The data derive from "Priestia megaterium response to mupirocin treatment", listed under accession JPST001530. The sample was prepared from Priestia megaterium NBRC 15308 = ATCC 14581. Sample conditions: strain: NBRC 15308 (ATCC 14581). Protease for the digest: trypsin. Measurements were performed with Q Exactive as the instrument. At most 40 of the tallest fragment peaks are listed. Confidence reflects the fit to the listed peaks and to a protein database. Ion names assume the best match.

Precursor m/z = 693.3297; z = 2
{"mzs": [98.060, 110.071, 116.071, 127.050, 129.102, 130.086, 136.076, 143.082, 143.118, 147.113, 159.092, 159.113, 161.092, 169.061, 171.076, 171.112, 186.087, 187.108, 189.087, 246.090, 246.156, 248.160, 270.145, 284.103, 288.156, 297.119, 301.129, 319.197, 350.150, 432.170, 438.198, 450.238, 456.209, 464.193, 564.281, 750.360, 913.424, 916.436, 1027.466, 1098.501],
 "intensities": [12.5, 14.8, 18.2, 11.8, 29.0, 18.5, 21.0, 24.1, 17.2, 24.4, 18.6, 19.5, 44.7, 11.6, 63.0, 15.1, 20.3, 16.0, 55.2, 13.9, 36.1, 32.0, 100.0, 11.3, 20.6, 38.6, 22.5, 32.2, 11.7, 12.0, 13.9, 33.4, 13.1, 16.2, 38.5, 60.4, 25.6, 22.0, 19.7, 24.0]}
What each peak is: 129.102 is y1-H2O | 130.086 is y1-NH3 | 136.076 is imm. Y | 143.118 is int(VA-CO) | 147.113 is y1 | 159.092 is imm. W | 159.113 is int(SV-CO) | 161.092 is a2 | 171.076 is b2-H2O | 171.112 is int(VA) | 186.087 is int(AN) | 187.108 is int(SV) | 189.087 is b2 | 246.090 is int(NM) | 248.160 is y2 | 270.145 is b3-H2O | 288.156 is b3 | 301.129 is int(WN) | 319.197 is y3 | 350.150 is int(YW) | 432.170 is int(WNM) | 450.238 is y4 | 456.209 is b5-NH3 | 464.193 is int(NYW) | 564.281 is y5 | 750.360 is y6 | 913.424 is y7 | 1027.466 is y8 | 1098.501 is y9
Possible peptides:
1) TSVANYWNMATK (99%)
Modified residues: none
Formula: C61H92N16O19S
Monoisotopic mass: 1384.6445 Da
Share of listed intensity explained: 80%
Bond coverage: 10 of 11
Taxon: Priestia megaterium
Order not shown by the fragments: T1-S2